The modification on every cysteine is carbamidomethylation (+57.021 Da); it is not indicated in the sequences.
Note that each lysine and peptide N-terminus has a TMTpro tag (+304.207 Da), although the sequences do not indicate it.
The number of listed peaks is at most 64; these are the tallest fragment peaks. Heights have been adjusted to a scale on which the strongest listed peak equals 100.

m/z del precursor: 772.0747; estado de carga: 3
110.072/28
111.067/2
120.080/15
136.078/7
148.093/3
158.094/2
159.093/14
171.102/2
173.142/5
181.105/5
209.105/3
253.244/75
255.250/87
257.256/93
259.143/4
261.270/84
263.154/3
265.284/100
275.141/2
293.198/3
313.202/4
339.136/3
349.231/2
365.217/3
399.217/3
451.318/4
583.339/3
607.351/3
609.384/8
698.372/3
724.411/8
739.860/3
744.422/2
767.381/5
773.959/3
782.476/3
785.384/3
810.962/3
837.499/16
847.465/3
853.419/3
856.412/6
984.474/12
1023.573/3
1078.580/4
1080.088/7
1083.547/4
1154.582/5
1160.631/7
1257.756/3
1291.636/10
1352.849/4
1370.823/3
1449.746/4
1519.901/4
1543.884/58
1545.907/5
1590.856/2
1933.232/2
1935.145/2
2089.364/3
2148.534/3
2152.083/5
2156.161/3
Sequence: FMDSAQVAHWLDGTK (0.99)
Elemental formula: C92[13C]14H162N22[15N]4O29S | Monoisotopic mass: 2313.2073 Da | Precursor error: -2.2 ppm | Bonds covered: 10 of 14 | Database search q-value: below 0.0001 | Order not shown by the fragments: F1-S4, G13-T14
Fragment annotation: 110.072 (H immonium) | 120.080 (F immonium) | 159.093 (W immonium) | 451.318 (y1) | 609.384 (y3) | 724.411 (y4) | 767.381 (b4-H2O) | 785.384 (b4) | 837.499 (y5) | 853.419 (b12++) | 856.412 (b5) | 984.474 (b6) | 1023.573 (y6) | 1083.547 (b7) | 1154.582 (b8) | 1160.631 (y7) | 1291.636 (b9)

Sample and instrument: In terms of species, the sample is from Cricetulus griseus. Conditions of this sample: run type: fraction series; strain: CHO-K1 GS; material: cells; extract: tryptic peptides, high pH reversed-phase fraction; fraction: fraction 4. The peptides come from proteins digested with trypsin. Acquired on timsTOF Pro.